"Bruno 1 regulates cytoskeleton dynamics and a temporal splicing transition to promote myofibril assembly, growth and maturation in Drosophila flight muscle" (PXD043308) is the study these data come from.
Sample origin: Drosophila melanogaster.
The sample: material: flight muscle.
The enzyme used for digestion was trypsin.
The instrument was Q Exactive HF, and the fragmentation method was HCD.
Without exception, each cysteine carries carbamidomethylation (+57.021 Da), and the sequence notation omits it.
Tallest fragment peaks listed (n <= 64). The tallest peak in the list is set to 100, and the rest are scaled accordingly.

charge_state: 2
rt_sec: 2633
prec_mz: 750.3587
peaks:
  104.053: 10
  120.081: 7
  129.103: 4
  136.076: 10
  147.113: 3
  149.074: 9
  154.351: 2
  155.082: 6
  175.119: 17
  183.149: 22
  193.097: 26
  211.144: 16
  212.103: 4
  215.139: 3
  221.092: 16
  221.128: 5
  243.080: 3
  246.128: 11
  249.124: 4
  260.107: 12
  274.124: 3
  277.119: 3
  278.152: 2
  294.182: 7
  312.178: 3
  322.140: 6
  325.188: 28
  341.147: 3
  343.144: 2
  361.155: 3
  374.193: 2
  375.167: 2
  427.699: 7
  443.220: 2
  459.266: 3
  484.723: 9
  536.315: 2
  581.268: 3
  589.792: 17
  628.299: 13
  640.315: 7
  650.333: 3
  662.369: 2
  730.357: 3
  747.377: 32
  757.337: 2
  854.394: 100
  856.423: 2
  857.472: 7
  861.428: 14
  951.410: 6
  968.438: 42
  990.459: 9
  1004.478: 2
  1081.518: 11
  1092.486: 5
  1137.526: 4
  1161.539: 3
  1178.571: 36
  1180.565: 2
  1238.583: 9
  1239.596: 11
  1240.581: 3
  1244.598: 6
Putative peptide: GYTPLNPENAMHR (prob. 0.99)
PTMs: none
Monoisotopic mass: 1498.6987 Da
Intensity explained: 65%
Cleavages seen: 10 of 12
Organism: Drosophila melanogaster
Labelled peaks:
104.05	Imm-M
136.08	Imm-Y
175.12	y1
183.15	internal PL-CO
193.10	a2
211.14	internal PL
212.10	internal NP
221.09	b2
312.18	y2
322.14	b3
325.19	internal PLN
341.15	internal NPE
427.70	y7(2+)
443.22	y3
484.72	y8(2+)
589.79	y10(2+)
628.30	y5
640.32	y11(2+)
757.34	y6
854.39	y7
951.41	y8-NH3
968.44	y8
1081.52	y9
1161.54	y10-NH3
1178.57	y10